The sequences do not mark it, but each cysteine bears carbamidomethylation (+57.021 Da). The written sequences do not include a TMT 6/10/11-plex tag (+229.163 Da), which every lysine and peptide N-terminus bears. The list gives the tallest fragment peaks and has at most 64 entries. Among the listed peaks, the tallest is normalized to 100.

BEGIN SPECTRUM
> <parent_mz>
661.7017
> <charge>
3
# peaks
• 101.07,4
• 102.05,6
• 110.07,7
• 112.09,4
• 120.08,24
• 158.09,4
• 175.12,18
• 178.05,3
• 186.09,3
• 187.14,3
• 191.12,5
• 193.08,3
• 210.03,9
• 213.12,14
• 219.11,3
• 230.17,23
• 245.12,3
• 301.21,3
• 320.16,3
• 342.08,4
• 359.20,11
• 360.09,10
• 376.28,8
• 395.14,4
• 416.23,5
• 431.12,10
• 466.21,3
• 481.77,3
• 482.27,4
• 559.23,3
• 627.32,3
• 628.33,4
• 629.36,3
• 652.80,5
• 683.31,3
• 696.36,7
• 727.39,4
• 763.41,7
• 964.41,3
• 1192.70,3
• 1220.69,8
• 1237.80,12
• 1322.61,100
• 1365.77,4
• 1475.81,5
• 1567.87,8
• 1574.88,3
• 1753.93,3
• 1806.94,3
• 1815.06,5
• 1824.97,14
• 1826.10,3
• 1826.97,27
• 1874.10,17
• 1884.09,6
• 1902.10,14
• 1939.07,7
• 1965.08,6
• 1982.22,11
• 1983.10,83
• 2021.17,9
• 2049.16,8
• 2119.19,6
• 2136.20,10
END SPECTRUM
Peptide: ADTTTGSKPTGVFSR
Match confidence: near certain, 99%
Modified residues: only the fixed ones | Formula: C80[13C]8H145N21[15N]2O28 | Monoisotopic mass: 1982.0838 Da | Mass error: -0.3 ppm | Explained intensity: 33% | Observed mass: 1982.083 Da | Order taken from the database: T5-K8, P9-G11, F13-S14
Ions assigned: y1 at 175.12; y7 at 763.41; y11 at 1365.77; y13 at 1567.87; b1 at 301.21; b2 at 416.23; b8 at 1220.69; b11 at 1475.81; b12 at 1574.88; y1-NH3 at 158.09; y2-NH3 at 245.12; a8 at 1192.70; prec at 1983.10; imm R-NH3 at 112.09; imm F at 120.08; whole tag at 230.17

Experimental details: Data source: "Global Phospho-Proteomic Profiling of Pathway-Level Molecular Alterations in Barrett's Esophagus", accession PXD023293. Source species: Homo sapiens. The sample: material: esophageal biopsy; multiplexed: Barrett's esophagus, paired adjacent normal and non-Barrett's control biopsies. The digestion used trypsin. Tandem mass spectra were obtained on Q Exactive HF-X. These are deconvoluted peaks, so an ion of higher charge, the precursor included, can appear at its 1+ m/z.